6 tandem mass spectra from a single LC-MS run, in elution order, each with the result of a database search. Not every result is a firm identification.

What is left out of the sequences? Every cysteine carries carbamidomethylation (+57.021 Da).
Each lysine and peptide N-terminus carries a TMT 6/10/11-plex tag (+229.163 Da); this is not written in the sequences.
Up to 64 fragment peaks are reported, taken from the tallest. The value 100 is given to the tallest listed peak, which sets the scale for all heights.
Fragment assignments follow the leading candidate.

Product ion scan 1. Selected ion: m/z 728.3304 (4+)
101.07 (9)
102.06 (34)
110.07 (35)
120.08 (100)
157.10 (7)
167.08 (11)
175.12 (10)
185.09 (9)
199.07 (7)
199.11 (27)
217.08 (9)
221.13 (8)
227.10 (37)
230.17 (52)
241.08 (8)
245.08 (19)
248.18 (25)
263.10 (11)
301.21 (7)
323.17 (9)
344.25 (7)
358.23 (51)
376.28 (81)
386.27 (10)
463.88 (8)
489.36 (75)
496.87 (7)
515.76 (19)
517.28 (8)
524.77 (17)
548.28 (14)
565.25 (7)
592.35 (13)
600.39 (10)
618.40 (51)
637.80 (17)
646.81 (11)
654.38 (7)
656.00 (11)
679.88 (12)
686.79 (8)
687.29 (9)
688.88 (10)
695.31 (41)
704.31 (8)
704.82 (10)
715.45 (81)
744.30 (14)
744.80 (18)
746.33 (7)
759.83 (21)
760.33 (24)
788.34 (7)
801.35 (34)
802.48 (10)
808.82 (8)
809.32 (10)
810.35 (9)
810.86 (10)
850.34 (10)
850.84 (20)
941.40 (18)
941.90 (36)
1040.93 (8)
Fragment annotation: y1 +K 376.28, y2 +L 489.36, y3 +E 618.40, y4 +P 715.45, y4++ 358.23, y5 +S 802.48, b1 +R 386.27, b9++ 744.30, b10++ +E 808.82, y3-H2O 600.39, b3-H3PO4 592.35, b6-H3PO4++ 515.76, b8-H3PO4++ 637.80, b9-H3PO4++ 695.31, b10-H3PO4++ 759.83, b11-H3PO4++ 810.35, b11-H2O++ 850.34, b11-NH3++ 850.84, b13-H3PO4++ 941.40, internal-SP-CO 157.10, internal-SP-H2O 167.08, internal-SP 185.09, internal-ES-H2O 199.07, internal-PE-CO 199.11, internal-ES 217.08, internal-PE 227.10, internal-DE 245.08, internal-FD 263.10, Imm-E 102.06, Imm-H 110.07, Imm-F 120.08, whole tag 230.17, b9++ iso1 744.80, b10-H3PO4++ iso1 760.33, b10++ iso1 809.32, b11-H3PO4++ iso1 810.86, b13-H3PO4++ iso1 941.90
Best match: RHS[Phospho]WHDEDDETFDESPELK
Estimated probability: 99%
Modifications: phosphorylation on S3
Molecular formula: C117[13C]8H183N30[15N]2O46P
Protein match: Protein piccolo (Pclo, Q9QYX7)

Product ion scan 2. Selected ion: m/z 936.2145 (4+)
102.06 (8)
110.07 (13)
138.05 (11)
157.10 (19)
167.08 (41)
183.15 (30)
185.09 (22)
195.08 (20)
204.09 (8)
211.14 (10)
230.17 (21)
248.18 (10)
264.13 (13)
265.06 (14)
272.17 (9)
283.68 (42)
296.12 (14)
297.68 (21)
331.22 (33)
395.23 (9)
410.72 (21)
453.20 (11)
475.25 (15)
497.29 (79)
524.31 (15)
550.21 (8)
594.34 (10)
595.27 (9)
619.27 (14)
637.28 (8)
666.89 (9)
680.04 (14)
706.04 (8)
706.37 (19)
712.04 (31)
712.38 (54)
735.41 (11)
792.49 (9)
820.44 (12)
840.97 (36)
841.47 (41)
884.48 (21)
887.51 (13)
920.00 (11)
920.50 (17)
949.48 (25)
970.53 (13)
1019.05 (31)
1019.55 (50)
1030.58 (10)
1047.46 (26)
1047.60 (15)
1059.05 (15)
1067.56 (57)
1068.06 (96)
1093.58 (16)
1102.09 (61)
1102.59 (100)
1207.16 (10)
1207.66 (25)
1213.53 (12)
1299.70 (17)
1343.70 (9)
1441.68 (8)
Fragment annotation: y2 +PR 272.17, y10 1047.60, y10++ 524.31, y13++ +TLA 666.89, y16++ +PNH 840.97, y17++ +S 884.48, y18++ +A 920.00, y19++ +T 970.53, y20++ +P 1019.05, b1 +T 331.22, b3 +PS[Phospho] 595.27, b7 1047.46, b11 1441.68, y10-NH3 1030.58, y22-H3PO4++ 1102.09, y24-H3PO4++ 1207.16, b3-H3PO4 497.29, b4-H3PO4 594.34, b6-H3PO4 820.44, b7-H3PO4 949.48, b9-H2O 1213.53, b11-H3PO4 1343.70, internal-PSPL 395.23, internal-PPEE 453.20, internal-PPEEPS 637.28, Imm-E 102.06, Imm-H 110.07, whole tag 230.17, y16++ iso1 841.47, y18++ iso1 920.50, y20++ iso1 1019.55, y22-H3PO4++ iso1 1102.59, y24-H3PO4++ iso1 1207.66
Best match: TPS[Phospho]PPEEPSPLPS[Phospho]PTASPNHTLAPASPAPVRPR
Estimated probability: 95%
Modifications: phosphorylation on S3 and phosphorylation on S13
Molecular formula: C156[13C]4H256N43[15N]O55P2

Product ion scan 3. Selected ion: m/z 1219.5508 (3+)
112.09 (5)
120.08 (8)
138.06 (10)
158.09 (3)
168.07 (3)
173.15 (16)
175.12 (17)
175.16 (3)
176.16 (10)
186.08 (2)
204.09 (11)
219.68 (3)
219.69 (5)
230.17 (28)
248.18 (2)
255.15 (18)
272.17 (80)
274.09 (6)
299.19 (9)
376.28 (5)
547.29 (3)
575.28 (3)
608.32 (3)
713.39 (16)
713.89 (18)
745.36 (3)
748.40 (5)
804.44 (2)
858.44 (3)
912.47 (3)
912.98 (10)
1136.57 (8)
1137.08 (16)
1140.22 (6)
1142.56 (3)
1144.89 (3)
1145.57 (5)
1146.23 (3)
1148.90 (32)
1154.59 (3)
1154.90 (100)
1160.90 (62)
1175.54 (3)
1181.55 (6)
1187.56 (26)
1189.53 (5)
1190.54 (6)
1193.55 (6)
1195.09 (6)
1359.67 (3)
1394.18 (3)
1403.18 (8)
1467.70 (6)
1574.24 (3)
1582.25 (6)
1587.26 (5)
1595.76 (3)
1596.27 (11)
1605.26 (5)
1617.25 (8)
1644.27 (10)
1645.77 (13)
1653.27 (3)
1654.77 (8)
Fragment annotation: y1 +R 175.12, y2 +P 272.17, y5 +SSE 575.28, y10++ 608.32, y12++ +PI 713.39, b3 +STE 547.29, y1-NH3 158.09, y2-NH3 255.15, y8-H2O 912.47, y14-H3PO4++ 804.44, y20-H3PO4++ 1136.57, b5-H3PO4 745.36, b6-H3PO4 858.44, b9-H3PO4 1189.53, Imm-R-NH3 112.09, Imm-F 120.08, whole tag 230.17, y12++ iso1 713.89, y20-H3PO4++ iso1 1137.08, b9-H3PO4 iso1 1190.54
Best match: STEES[Phospho]LSEDAFTESELS[Phospho]PIREELLSSEPR
Estimated probability: 45%
Also possible: STEESLS[Phospho]EDAFTESELS[Phospho]PIREELLSSEPR [30%]; S[Phospho]TEESLSEDAFTESELS[Phospho]PIREELLSSEPR [5%]
The fragments leave the site open.
Protein match: Oxidation resistance protein 1 (Oxr1, Q4KMM3)

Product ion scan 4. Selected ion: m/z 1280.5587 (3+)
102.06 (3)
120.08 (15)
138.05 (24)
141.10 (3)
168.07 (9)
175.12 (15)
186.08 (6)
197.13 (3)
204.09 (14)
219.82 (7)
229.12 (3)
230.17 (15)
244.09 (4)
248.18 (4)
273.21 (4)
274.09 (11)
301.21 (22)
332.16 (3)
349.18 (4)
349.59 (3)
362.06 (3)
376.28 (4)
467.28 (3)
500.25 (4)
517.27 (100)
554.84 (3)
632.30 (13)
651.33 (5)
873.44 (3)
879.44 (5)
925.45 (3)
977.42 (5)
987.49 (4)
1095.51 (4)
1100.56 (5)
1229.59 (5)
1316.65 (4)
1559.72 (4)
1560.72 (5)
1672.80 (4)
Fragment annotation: y1 +R 175.12, y3 +SS 349.18, y5 +PA 517.27, y6 +D 632.30, y8 +QL 873.44, y9 +N 987.49, y10 +L 1100.56, y11 +E 1229.59, y12 +S 1316.65, y14 +DQ 1559.72, y15 +L 1672.80, b1 +A 301.21, y3-NH3 332.16, y5-NH3 500.25, b3-H3PO4 467.28, b7-H3PO4 977.42, a1 273.21, internal-DL 229.12, internal-DQ 244.09, Imm-E 102.06, Imm-F 120.08, whole tag 230.17, y14 iso1 1560.72
Best match: APS[Phospho]S[Phospho]DLDTDAEGDDFELLDQSELNQLDPASSR
Estimated probability: 85%
Modifications: phosphorylation on S3 and phosphorylation on S4
Molecular formula: C150[13C]4H242N39[15N]O70P2
Protein match: Reticulophagy regulator 3 (Retreg3, Q9CQV4)

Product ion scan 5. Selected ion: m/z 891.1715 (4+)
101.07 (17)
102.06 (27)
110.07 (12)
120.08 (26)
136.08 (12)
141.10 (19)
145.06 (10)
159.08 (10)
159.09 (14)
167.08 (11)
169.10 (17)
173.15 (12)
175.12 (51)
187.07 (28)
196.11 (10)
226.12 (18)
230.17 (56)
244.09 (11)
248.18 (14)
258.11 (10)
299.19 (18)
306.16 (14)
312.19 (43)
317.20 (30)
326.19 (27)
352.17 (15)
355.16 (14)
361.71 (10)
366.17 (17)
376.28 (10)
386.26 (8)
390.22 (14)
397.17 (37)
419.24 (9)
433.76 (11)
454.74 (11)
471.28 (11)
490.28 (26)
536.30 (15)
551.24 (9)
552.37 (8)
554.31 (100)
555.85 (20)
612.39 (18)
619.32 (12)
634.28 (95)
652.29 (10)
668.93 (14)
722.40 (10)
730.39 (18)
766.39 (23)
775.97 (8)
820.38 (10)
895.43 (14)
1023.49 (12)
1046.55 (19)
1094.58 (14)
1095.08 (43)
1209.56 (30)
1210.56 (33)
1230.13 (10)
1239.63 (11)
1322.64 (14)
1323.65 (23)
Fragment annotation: y1 +R 175.12, y2 +M 306.16, y3 +L 419.24, y4 +A 490.28, y5 +E 619.32, y6 +F 766.39, y7 +E 895.43, y8 +Q 1023.49, y10 +GE 1209.56, y11 +I 1322.64, y16++ 1094.58, b1 +S[Phospho] 397.17, b3 +PG 551.24, b4 +T 652.29, b6 +PA 820.38, b4-H3PO4 554.31, b4-H2O 634.28, b6-H3PO4 722.40, internal-PA-CO 141.10, internal-GS 145.06, internal-GT 159.08, internal-PA 169.10, internal-GE 187.07, internal-PAG 226.12, internal-GEG 244.09, internal-EQ 258.11, internal-PAGE 355.16, internal-PPK 552.37, Imm-Q 101.07, Imm-E 102.06, Imm-F 120.08, Imm-W 159.09, whole tag 230.17, y10 iso1 1210.56
Best match: S[Phospho]PGTPAGEGSGS[Phospho]PPKWQIGEQEFEALMR
Estimated probability: 75%
Also possible: S[Phospho]PGTPAGEGS[Phospho]GSPPKWQIGEQEFEALMR [15%]
The fragments leave the site open.
Protein match: Alpha-adducin (Add1, Q9QYC0)

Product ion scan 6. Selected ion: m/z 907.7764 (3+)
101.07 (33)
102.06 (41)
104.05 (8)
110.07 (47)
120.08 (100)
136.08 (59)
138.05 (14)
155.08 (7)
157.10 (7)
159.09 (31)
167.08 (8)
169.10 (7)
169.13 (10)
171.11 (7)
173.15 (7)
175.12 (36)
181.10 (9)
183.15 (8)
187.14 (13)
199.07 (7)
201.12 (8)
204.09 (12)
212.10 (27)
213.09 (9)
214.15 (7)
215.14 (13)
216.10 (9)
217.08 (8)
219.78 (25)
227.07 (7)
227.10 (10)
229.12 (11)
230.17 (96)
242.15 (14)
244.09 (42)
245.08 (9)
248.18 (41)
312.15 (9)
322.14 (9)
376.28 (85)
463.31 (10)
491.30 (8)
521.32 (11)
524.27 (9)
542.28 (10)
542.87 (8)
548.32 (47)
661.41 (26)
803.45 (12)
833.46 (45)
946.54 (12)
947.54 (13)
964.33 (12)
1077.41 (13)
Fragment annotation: y1 +K 376.28, y2 +D 491.30, y3 +G 548.32, y4 +L 661.41, y6 +GD 833.46, y7 +L 946.54, b6 964.33, b7 +L 1077.41, Imm-Q 101.07, Imm-E 102.06, whole tag 230.17, y7 iso1 947.54
Best match: SSS[Phospho]S[Phospho]PELQTLQDILGDLGDK
Estimated probability: 45%
Also possible: SS[Phospho]SS[Phospho]PELQTLQDILGDLGDK [30%]; S[Phospho]SSS[Phospho]PELQTLQDILGDLGDK [5%]; SS[Phospho]S[Phospho]SPELQTLQDILGDLGDK [5%]
The fragments leave the site open.
Protein match: Tuberin (Tsc2, Q61037)

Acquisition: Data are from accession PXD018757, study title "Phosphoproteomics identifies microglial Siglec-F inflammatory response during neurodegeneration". Organism(s): Mus musculus. Sample conditions: method: TMT labelled, phosphopeptide enrichment, LC-MS/MS. The digestion used trypsin. Spectra were acquired by HCD fragmentation.